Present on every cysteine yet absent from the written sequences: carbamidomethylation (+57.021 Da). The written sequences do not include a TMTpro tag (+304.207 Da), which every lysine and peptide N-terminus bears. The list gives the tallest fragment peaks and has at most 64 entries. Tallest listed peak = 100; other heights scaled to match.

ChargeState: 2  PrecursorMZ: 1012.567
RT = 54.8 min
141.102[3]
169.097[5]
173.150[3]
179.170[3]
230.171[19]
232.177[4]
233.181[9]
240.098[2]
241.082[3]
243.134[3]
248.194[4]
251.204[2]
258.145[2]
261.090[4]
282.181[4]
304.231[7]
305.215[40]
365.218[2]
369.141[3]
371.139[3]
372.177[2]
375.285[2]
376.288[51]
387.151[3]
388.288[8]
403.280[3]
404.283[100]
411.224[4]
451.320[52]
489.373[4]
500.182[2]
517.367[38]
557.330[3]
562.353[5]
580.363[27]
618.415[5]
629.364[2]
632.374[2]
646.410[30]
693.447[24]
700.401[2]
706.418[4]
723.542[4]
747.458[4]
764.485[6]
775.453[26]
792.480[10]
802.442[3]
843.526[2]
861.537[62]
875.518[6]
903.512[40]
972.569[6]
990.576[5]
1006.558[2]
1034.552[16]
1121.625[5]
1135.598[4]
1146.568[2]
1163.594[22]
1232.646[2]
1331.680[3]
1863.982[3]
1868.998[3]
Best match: VIEEQMEPALEK
Confidence: 0.99
Molecular formula: C77[13C]14H152N16[15N]4O28S
Theoretical neutral mass: 2023.1157 Da
Bond coverage: 11 of 11
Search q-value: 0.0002
Protein match: Leucine-rich PPR motif-containing protein, mitochondrial (Lrpprc, Q5SGE0)
Species: Rattus norvegicus
Measured neutral mass: 2023.119 Da
Stretches of unproven order: none
Fragment assignments: b1 at 404.283 | y5 at 861.537 | y1 at 451.320 | a1 at 376.288 | b5 at 903.512 | tag ion at 305.215 | b2 at 517.367 | b3 at 646.410 | y2 at 580.363 | b4 at 775.453 | y3 at 693.447 | b7 at 1163.594 | b6 at 1034.552 | y4 at 764.485 | a5 at 875.518 | y6-18 at 972.569 | y7 at 1121.625 | y2-18 at 562.353 | a3 at 618.415 | internal PA at 169.097 | y6 at 990.576 | a2 at 489.373 | y4-17 at 747.458 | internal PAL at 282.181 | internal EPAL at 411.224 | a7 at 1135.598 | internal ME at 261.090 | internal IE at 243.134 | internal PA-28 at 141.102 | internal EEQ at 387.151 | b9 at 1331.680 | internal EEQ-18 at 369.141 | y5-18 at 843.526 | a6 at 1006.558 | internal IEE at 372.177 | b7-17 at 1146.568 | y8-17 at 1232.646

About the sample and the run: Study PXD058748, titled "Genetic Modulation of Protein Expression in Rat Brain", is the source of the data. Origin (species): Rattus norvegicus. Sample details: material: whole brain. Proteolysis was carried out with trypsin. Measured on Orbitrap Fusion (HCD).